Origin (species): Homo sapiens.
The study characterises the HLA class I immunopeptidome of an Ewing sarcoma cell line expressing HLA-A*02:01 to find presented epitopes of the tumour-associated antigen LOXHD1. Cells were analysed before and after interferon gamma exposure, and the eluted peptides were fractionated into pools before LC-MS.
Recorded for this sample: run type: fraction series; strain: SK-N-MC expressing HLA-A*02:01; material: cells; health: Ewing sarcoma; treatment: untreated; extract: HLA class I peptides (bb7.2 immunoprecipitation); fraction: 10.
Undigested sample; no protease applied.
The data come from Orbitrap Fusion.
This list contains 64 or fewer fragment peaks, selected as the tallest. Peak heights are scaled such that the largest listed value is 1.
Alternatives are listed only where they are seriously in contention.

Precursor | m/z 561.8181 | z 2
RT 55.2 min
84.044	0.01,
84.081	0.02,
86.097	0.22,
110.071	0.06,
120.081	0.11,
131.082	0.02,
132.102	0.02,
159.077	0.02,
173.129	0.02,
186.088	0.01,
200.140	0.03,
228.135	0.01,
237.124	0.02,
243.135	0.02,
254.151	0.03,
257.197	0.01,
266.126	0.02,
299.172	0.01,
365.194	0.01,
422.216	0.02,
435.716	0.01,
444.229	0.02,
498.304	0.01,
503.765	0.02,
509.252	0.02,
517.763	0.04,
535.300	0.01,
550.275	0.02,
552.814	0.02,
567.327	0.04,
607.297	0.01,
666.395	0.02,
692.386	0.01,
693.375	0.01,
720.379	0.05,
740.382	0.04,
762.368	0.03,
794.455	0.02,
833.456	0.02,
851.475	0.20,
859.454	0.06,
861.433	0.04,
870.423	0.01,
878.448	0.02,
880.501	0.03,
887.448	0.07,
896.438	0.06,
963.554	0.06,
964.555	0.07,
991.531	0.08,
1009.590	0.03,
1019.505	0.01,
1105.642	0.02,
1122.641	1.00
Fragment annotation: Imm-Q-NH3 = 84.04; Imm-L/I = 86.10; Imm-H = 110.07; a_2 = 131.08; y_1 = 132.10; b_2 = 159.08; b_3-H2O = 254.15; internal-IGQ = 299.17; internal-QVH = 365.19; internal-GQVH = 422.22; precursor-H2O 2+ = 552.81; y_5 = 567.33; y_6 = 666.40; b_7 = 693.38; y_7 = 794.46; y_8 = 851.48; b_9 = 878.45; y_9 = 964.56; b_10 = 991.53
First choice: ASIGQVHQGLL - secure
Modifications: none | Calculated monoisotopic mass: 1121.6193 Da | Precursor error: +2.1 ppm | Backbone bonds with an ion: 8 of 10 | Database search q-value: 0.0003 | Protein match: Atypical kinase COQ8B, mitochondrial (COQ8B, Q96D53) | Protein positions: 218-228 | Measured neutral mass: 1121.622 Da | Order not fixed by the main ion series: A1-S2, Q8-G9